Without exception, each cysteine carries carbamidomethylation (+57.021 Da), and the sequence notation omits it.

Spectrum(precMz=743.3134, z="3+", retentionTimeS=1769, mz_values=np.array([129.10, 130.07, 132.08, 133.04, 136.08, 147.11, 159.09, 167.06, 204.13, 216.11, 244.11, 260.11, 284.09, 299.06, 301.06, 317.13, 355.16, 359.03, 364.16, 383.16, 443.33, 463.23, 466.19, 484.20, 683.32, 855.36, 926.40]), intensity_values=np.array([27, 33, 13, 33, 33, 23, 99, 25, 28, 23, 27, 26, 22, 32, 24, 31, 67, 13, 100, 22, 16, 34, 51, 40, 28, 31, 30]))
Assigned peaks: y1-18 = 129.10, imm C(cam) = 133.04, imm Y = 136.08, y1 = 147.11, imm W = 159.09, y2 = 204.13, internal GW-28 = 216.11, internal GW = 244.11, internal CV = 260.11, b3 = 284.09, internal VCG = 317.13, a4 = 355.16, y3 = 364.16, b4 = 383.16, y4 = 463.23, b5-18 = 466.19, b5 = 484.20, y6 = 683.32, y8 = 855.36, y9 = 926.40
Suggested sequence: (-17.03)-QGDVTCVCGVGWAGDGYVCGK
Conf.: 99%
Modified residues: cyclisation to pyroglutamate on the N-terminus
Elemental formula: C93H138N26O32S3
Theoretical neutral mass: 2226.9133 Da
Mass error: +2.3 ppm
Matched intensity: 83%
Bonds covered: 10 of 20
Species: Mus musculus
Neutral mass: 2226.918 Da

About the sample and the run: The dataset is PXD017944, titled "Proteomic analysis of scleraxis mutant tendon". Species: Mus musculus. Experimental condition: material: plantaris tendon; genotype: scleraxis mutant; treatment: mechanical overload; time: 7 days overload; extract: 4 M guanidine-HCl soluble fraction. Proteolytic enzyme: trypsin. The mass spectrometer was Q Exactive.